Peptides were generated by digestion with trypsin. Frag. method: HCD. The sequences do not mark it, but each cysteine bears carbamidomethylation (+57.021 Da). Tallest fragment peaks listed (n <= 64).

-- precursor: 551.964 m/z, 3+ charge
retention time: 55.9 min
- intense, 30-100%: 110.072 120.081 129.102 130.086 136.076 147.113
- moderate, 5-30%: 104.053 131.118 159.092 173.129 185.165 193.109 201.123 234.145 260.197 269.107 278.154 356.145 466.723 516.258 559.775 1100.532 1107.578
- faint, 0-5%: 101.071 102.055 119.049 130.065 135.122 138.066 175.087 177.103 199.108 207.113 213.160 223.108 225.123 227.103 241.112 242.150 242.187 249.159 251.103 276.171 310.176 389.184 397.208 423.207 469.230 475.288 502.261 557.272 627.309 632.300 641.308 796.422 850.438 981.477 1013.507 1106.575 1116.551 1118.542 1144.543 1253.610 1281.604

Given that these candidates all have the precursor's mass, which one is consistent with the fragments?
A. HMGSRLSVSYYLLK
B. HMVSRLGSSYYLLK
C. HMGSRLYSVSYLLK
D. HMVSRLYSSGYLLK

(C)
In terms of matched b and y ions, the counts are 7 for A, 7 for B, 10 for C and 7 for D.

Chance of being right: 99%
Labelled peaks: 104.053 -> Imm-M, 110.072 -> Imm-H, 129.102 -> y1-H2O, 130.086 -> y1-NH3, 136.076 -> Imm-Y, 147.113 -> y1, 223.108 -> YS-CO internal, 241.112 -> a2, 242.187 -> y2-H2O, 251.103 -> YS internal, 260.197 -> y2, 269.107 -> b2, 423.207 -> b7²⁺, 466.723 -> b8²⁺, 516.258 -> b9²⁺, 559.775 -> b10²⁺, 632.300 -> b11-H2O²⁺, 641.308 -> b11²⁺, 1013.507 -> b9-H2O, 1100.532 -> b10-H2O, 1118.542 -> b10, 1253.610 -> a11, 1281.604 -> b11